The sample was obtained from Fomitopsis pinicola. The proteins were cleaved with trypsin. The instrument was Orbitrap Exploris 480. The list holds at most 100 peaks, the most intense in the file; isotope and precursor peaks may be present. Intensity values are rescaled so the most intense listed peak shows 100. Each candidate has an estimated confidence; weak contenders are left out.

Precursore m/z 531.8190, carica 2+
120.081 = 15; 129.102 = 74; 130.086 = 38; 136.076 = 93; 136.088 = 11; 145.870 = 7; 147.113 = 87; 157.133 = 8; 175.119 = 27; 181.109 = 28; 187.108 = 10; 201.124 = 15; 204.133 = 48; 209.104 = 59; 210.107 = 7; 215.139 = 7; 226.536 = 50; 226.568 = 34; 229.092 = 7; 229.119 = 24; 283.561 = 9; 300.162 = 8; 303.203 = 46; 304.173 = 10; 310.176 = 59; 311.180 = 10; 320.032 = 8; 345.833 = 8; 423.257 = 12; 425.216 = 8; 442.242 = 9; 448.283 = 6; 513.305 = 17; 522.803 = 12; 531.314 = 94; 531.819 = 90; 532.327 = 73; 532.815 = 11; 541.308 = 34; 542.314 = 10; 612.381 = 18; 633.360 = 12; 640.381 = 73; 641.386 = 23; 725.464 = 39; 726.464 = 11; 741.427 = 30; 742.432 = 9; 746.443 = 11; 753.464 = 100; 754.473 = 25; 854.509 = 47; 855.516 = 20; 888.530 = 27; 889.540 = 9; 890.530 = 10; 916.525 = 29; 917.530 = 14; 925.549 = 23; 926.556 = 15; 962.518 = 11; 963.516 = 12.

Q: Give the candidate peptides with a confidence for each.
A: RGVEVVLYK - almost certain, 99%

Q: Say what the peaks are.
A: b7 at 753.46, imm Y at 136.08, prec^2 at 531.82, y1 at 147.11, y1-18 at 129.10, b6 at 640.38, y2 at 310.18, a7 at 725.46, y1-17 at 130.09, b5 at 541.31, b8 at 916.53, y8-18 at 888.53, b7 iso1 at 754.47, int. VE at 229.12, b6 iso1 at 641.39, a6 at 612.38, int. VE-28 at 201.12, b8 iso1 at 917.53, y3 at 423.26, a7 iso1 at 726.46, y2 iso1 at 311.18, b5 iso1 at 542.31, y8-18 iso1 at 889.54, b4 at 442.24, b4-17 at 425.22

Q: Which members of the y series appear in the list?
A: y1, y2 and y3.

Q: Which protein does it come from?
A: Uncharacterized protein (DAEQUDRAFT_595388, A0A165SYN1, Daedalea quercina), residues 424 to 432 (shared; other genes: 1).

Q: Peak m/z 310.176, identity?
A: The peak at m/z 310.176 is the ion y2, which here means the last 2 residues (YK), charge 1+.

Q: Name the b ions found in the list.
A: b4, b5, b6, b7 and b8.